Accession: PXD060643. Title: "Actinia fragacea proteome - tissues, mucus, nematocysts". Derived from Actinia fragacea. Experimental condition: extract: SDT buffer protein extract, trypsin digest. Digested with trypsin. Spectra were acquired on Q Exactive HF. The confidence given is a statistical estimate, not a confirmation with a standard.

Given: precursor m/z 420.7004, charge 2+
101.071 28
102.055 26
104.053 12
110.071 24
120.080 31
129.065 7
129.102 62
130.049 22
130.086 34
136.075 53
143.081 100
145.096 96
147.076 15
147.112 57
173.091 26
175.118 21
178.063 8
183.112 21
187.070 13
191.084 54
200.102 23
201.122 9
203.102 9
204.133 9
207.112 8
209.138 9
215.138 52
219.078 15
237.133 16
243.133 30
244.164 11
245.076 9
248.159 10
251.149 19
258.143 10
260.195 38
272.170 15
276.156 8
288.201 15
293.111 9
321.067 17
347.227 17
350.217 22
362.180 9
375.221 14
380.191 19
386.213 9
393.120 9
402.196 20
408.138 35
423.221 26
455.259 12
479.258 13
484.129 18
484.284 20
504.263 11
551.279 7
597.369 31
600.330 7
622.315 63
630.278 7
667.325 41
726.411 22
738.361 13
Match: SMAQFEK
Conf.: 0.99
Modifications: none | Intensity explained: 29% | Cleavages seen: 5 of 6 | Source protein: Counting factor 60-like (LOC116299823, A0A6P8I8L1) | Residues: 405-411 | Cleavage: one end was not made by the enzyme | Order taken from the database: S1-M2
Ions assigned: y1+ 147.11, y2+ 276.16, y3+ 423.22, y4+ 551.28, y5+ 622.32, b2+ 219.08, y1-H2O+ 129.10, y1-NH3+ 130.09, y2-H2O+ 258.14, a2+ 191.08, immonium Q 101.07, immonium E 102.06, immonium M 104.05, immonium F 120.08